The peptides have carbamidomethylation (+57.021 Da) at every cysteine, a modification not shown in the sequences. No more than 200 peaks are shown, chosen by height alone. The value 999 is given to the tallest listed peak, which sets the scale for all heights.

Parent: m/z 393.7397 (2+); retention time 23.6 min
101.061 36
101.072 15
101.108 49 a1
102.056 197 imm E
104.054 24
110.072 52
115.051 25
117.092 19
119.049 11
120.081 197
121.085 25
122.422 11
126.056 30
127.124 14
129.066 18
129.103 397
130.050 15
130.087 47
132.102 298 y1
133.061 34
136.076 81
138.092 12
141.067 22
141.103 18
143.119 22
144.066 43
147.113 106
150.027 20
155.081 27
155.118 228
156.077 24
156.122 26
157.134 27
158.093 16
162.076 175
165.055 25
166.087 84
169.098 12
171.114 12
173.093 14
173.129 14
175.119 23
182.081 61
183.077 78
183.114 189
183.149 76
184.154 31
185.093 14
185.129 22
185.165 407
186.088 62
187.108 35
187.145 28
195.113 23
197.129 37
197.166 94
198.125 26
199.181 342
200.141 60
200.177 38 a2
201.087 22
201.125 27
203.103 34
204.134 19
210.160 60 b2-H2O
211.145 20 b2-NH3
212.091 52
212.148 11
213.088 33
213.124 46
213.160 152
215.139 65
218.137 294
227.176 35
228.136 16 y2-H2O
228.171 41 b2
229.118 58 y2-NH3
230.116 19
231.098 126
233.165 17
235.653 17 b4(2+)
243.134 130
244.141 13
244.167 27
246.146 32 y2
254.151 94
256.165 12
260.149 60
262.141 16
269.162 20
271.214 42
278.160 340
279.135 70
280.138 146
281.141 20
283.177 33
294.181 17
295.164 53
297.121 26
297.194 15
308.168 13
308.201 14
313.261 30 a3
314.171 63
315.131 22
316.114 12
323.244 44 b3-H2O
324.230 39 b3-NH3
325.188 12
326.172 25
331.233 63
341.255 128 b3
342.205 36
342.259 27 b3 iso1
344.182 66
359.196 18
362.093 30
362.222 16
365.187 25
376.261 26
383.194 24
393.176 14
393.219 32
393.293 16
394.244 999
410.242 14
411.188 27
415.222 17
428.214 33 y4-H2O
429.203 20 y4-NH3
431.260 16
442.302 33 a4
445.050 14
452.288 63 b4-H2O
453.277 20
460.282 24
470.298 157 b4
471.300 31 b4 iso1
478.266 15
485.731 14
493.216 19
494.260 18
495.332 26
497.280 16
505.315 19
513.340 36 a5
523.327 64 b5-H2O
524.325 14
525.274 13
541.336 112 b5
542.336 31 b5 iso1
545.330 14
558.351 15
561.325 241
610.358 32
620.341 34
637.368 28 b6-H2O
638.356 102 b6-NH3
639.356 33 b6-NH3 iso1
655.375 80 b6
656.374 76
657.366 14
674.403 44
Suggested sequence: KVLEANI
Posterior probability: 0.95
Could also be: none close
Chemical formula: C35H63N9O11 | Matched intensity: 19% | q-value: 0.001

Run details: Enzyme: trypsin. Which instrument and fragmentation? Q Exactive HF and HCD.